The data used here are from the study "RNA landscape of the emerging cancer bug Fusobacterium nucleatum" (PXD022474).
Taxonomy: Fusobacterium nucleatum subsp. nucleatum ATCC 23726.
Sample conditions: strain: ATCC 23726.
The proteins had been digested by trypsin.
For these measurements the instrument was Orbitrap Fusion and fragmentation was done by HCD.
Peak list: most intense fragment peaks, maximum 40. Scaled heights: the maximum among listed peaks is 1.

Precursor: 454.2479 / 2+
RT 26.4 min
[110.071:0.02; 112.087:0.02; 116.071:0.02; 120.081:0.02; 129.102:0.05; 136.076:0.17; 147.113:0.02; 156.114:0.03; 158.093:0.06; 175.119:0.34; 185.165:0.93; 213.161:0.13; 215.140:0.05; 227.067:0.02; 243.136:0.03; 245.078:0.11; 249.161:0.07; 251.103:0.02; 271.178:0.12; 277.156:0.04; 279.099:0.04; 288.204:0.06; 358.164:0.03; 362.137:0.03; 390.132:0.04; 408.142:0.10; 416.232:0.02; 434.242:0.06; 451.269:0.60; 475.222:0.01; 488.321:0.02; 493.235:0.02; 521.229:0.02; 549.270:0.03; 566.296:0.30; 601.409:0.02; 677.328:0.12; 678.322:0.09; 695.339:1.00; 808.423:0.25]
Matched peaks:
175.119	y1+
288.204	y2+
451.269	y3+
566.296	y4+
695.339	y5+
808.423	y6+
213.161	b2+
158.093	y1-NH3+
271.178	y2-NH3+
434.242	y3-NH3+
549.270	y4-NH3+
677.328	y5-H2O+
185.165	a2+
215.140	internal IE-CO
227.067	internal ED-H2O
243.136	internal IE
245.078	internal ED
249.161	internal YL-CO
251.103	internal DY-CO
277.156	internal YL
279.099	internal DY
358.164	internal IED
390.132	internal EDY-H2O
408.142	internal EDY
521.229	internal IEDY
112.087	Imm-R-NH3
136.076	Imm-Y
Peptide: VIEDYLR (confident, 99%)
PTMs: none
Formula: C41H66N10O13
Calculated monoisotopic mass: 906.4811 Da
Share of listed intensity explained: 93%
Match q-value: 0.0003
Protein match: Serine/threonine protein kinase (HMPREF0397_2114, D5RFX9)
Protein positions: 355-361
Observed mass: 906.481 Da